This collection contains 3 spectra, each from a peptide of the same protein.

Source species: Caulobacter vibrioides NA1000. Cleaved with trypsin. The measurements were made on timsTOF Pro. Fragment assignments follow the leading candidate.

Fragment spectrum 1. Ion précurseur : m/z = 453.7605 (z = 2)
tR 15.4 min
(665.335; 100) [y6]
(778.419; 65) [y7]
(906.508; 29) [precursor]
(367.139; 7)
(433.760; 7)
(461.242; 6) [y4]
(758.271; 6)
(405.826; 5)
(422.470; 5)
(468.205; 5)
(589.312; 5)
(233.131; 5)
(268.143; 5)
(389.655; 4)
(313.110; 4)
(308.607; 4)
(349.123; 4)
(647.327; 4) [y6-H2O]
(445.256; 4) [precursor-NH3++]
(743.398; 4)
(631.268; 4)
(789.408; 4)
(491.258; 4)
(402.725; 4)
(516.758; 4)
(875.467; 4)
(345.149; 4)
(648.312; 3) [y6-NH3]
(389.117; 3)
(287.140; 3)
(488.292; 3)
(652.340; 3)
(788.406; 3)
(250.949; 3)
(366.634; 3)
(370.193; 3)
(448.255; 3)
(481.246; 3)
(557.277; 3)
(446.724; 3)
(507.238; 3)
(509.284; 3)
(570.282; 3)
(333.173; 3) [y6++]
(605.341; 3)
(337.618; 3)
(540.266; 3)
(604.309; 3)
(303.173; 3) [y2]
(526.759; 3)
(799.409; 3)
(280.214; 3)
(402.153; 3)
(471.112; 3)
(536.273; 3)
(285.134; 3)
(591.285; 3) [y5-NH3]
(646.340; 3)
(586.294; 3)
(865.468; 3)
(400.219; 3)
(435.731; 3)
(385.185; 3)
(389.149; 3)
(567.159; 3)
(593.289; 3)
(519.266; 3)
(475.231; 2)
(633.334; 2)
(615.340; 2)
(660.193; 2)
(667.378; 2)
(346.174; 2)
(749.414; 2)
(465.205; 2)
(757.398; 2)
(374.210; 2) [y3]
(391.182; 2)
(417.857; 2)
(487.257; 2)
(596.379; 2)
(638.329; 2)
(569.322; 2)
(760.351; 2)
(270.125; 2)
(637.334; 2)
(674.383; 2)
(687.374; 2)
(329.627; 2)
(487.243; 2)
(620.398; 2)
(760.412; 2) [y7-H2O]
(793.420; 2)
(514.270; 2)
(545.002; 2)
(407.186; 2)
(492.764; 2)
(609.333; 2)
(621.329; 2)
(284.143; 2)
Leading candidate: KLGFSAQR, probability 95%

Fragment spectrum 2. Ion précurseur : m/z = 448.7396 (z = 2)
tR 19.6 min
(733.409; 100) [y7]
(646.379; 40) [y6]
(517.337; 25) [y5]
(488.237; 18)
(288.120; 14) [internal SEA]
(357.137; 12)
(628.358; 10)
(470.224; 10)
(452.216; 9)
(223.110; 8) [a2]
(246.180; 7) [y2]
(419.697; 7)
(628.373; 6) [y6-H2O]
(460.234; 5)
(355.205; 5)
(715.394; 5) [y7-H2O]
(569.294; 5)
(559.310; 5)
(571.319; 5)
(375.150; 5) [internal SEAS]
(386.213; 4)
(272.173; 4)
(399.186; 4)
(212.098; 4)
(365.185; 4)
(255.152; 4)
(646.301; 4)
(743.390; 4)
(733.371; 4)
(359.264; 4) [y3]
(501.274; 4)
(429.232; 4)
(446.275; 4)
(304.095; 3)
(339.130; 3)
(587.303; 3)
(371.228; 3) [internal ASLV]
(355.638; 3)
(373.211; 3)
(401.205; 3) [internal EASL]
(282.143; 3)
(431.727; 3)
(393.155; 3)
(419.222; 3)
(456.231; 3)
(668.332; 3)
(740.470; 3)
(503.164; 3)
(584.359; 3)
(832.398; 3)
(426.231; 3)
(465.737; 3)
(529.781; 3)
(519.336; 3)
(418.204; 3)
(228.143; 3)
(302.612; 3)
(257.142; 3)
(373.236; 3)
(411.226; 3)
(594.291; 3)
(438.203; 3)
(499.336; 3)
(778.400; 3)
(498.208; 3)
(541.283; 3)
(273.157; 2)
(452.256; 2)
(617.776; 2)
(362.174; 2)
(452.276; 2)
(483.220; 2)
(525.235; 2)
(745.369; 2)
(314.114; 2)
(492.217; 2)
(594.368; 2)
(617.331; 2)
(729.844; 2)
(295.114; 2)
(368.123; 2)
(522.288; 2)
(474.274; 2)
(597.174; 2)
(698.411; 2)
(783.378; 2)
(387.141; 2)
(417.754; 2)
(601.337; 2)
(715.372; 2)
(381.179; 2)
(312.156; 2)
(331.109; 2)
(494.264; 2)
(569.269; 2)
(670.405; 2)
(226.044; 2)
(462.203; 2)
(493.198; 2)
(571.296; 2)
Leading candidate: YSEASLVK, probability 98%

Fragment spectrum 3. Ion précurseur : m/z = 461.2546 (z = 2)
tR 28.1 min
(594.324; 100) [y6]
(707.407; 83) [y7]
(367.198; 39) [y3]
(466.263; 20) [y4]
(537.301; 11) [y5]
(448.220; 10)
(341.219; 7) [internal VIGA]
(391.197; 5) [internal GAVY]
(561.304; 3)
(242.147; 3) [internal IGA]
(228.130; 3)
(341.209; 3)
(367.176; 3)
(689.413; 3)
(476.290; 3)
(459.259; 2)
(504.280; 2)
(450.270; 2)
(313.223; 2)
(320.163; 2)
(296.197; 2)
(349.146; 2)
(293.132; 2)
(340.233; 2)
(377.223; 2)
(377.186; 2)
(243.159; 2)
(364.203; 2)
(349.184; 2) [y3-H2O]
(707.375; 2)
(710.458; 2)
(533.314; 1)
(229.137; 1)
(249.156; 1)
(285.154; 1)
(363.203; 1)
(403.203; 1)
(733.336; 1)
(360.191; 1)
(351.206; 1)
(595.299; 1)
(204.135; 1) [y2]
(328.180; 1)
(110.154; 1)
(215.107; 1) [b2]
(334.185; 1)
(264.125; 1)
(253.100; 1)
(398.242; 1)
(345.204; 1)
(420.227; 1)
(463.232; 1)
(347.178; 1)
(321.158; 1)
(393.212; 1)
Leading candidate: DVIGAVYGK, probability 99%

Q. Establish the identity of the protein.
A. DNA topoisomerase 1 (topA, A0A0H3CA12).

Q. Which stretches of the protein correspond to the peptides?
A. KLGFSAQR (271-278), DVIGAVYGK (320-328), YSEASLVK (465-472).

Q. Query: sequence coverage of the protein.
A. Together they cover 25 out of 899 residues (3%).